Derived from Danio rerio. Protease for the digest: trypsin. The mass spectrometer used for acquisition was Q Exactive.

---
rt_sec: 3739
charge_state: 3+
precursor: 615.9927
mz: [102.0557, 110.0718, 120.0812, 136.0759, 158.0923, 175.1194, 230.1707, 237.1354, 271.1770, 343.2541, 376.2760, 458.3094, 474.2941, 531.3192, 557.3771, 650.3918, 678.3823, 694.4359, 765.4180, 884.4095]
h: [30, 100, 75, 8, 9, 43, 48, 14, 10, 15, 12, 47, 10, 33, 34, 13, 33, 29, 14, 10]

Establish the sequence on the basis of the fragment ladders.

Precursor m/z = 615.9927, charge = 3+, neutral mass = 1844.956 Da.

Starting from water plus a proton (19.018), the y series reads from the C-terminus:
y1 175.1194: +156.1016 = R
y(n) 458.3094: +283.1900 = an unresolved gap
y(n) 557.3771: +99.0677 = V
y(n) 694.4359: +137.0588 = H
Delta mass, final y ion to intact peptide (MH+): 1151.53 = an unresolved gap

From the N-terminus, the b series, with one proton (1.007) as its origin:
b1 343.2541: +342.2468 = L/I with the terminal +229.16
b2 474.2941: +131.0400 = M
b3 531.3192: +57.0251 = G
b4 678.3823: +147.0631 = F
b5 765.4180: +87.0357 = S

b 765.4180 plus y 694.4359 differs from the neutral mass plus two protons by 387.12 = an unresolved gap

These steps get as far as (+229.16)-LMGFS[gap 387.12]HV[gap 283.1900]R, leaving the gaps open. L = Leu or Ile.

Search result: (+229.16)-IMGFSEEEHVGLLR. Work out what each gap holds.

387.12 = EEE (calculated 387.128)
283.1900 = GLL (calculated 283.190)
Total: 1844.966 Da calculated, 1844.956 Da from the precursor.

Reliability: 99%
Ions assigned: 102.0557 [imm(E)]; 110.0718 [imm(H)]; 120.0812 [imm(F)]; 158.0923 [y1-NH3]; 175.1194 [y1]; 230.1707 [cleaved tag]; 237.1354 [internal-HV]; 271.1770 [y2-NH3]; 343.2541 [b1]; 458.3094 [y4]; 474.2941 [b2]; 531.3192 [b3]; 557.3771 [y5]; 650.3918 [a4]; 678.3823 [b4]; 694.4359 [y6]; 765.4180 [b5]